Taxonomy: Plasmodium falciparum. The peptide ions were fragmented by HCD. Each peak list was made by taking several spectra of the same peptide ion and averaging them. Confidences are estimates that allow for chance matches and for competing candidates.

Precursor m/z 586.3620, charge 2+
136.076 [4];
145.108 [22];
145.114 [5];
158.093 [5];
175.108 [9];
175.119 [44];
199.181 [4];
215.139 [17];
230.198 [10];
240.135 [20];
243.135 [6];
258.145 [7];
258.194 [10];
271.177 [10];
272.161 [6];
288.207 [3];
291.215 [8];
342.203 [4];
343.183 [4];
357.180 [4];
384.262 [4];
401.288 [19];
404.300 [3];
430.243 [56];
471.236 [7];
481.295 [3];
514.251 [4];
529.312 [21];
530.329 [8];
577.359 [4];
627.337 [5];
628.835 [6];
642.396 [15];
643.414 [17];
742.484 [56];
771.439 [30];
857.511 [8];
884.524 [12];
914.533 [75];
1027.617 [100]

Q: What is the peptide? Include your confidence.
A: (+144.10)-LGDVLELLR [99%]

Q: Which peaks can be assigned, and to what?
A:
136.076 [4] [?];
145.108 [22] [intact tag];
145.114 [5] [?];
158.093 [5] [y1-NH3];
175.108 [9] [?];
175.119 [44] [y1];
199.181 [4] [?];
215.139 [17] [int(LE-CO)];
230.198 [10] [a1];
240.135 [20] [?];
243.135 [6] [int(LE)];
258.145 [7] [?];
258.194 [10] [b1];
271.177 [10] [y2-NH3];
272.161 [6] [?];
288.207 [3] [y2];
291.215 [8] [?];
342.203 [4] [int(VLE)];
343.183 [4] [?];
357.180 [4] [?];
384.262 [4] [y3-NH3];
401.288 [19] [y3];
404.300 [3] [?];
430.243 [56] [b3];
471.236 [7] [?];
481.295 [3] [?];
514.251 [4] [?];
529.312 [21] [b4];
530.329 [8] [y4];
577.359 [4] [p-H2O++];
627.337 [5] [?];
628.835 [6] [?];
642.396 [15] [b5];
643.414 [17] [y5];
742.484 [56] [y6];
771.439 [30] [b6];
857.511 [8] [y7];
884.524 [12] [b7];
914.533 [75] [y8];
1027.617 [100] [?]

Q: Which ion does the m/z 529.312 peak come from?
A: The peak at m/z 529.312 is the ion b4, which here means the first 4 residues (LGDV), charge 1+.

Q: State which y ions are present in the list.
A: y1, y2, y3, y4, y5, y6, y7 and y8.

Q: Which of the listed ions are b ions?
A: b1, b3, b4, b5, b6 and b7.